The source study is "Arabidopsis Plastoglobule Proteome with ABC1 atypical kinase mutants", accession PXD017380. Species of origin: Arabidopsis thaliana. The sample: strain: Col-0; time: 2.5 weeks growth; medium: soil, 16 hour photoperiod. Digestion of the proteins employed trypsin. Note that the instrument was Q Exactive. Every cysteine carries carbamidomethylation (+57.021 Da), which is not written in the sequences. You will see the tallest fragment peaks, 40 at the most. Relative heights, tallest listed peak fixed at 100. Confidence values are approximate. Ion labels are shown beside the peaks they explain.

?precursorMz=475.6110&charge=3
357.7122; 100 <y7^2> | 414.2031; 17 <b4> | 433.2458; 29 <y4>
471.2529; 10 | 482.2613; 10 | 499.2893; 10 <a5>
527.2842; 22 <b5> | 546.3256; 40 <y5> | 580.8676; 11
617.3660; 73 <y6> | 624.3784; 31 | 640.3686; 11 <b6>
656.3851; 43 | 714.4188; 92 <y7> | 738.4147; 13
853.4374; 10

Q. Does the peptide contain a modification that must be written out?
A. No modification to report.

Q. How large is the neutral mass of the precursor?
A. Subtract 1.00728 from the m/z and multiply the result by 3: 1423.811 Da.

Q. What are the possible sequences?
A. VQGEILAPALTNAK (0.99)

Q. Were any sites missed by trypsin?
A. None were missed.

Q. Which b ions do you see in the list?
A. b4, b5 and b6.

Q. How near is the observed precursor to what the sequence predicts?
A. Error +5.4 ppm vs. calculated m/z 475.6084.

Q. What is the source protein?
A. Probable transmembrane GTPase FZO-like, chloroplastic (FZL, Q1KPV0), residues 684 to 697; it is shared, with other genes numbering 2.